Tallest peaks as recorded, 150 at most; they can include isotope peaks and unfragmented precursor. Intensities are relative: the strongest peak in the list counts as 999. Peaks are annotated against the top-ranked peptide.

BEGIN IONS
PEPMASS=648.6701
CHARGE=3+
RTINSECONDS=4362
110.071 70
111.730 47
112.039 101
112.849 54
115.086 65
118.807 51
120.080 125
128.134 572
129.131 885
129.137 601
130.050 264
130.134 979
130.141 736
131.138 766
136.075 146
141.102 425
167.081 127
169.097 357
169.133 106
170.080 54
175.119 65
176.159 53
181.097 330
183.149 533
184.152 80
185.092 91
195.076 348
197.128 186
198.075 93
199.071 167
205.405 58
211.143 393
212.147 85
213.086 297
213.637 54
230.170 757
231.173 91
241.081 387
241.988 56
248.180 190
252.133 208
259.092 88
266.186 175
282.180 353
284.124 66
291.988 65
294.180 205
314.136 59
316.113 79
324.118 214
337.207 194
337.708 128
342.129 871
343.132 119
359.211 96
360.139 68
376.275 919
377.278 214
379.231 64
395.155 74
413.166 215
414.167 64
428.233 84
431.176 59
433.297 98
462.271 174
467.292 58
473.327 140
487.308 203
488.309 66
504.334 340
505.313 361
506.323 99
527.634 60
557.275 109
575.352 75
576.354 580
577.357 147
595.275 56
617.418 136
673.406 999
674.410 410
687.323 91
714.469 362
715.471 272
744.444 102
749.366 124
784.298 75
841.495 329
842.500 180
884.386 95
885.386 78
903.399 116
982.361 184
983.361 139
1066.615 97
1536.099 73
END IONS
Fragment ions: y1 +K[TMT6plex] 376.275; y2 +E 505.313; y3 +A 576.354; y4 +P 673.406; y4^2 337.207; y5 +A 744.444; y6 +P 841.495; b2 +[Acetyl]-SE 259.092; b3 +T 360.139; b4 +A 431.176; y2-H2O 487.308; b2-H2O 241.081; b3-H2O 342.129; b4-H2O 413.166; internal APL 282.180; internal PLAP 379.231; intact tag 230.170; reporter ion 128.134; reporter ion 129.131; reporter ion 129.137; reporter ion 130.134; reporter ion 130.141; reporter ion 131.138; intact tag+i 231.173; y4^2+i 337.708; b3-H2O+i 343.132; y1+i 377.278; b4-H2O+i 414.167; y2-H2O+i 488.309; y3+i 577.357; y4+i 674.410; y6+i 842.500
Proposed peptide: [Acetyl]-SETAPLAPT[Phospho]IPAPAEK[TMT6plex] (0.98)
Elemental formula: C81[13C]4H140N18[15N]O30P
Calculated mass: 1942.9856 Da
Precursor error: +1.5 ppm
Share of listed intensity explained: 57%
Bond coverage: 9 of 15
Protein's organism: Homo sapiens
Residues whose order the peaks leave open: S1-E2, P5-I10

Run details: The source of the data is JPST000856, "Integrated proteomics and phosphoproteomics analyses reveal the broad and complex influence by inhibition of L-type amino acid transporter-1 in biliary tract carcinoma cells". The sample was sourced from Homo sapiens. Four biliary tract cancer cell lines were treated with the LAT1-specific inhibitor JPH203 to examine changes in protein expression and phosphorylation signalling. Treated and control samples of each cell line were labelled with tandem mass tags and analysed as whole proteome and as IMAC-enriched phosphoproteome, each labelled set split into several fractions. Sample details: strain: KKU-100; material: biliary tract cancer cells; extract: IMAC phosphopeptide enrichment. Proteins were proteolysed with trypsin. Spectrometer: Q Exactive.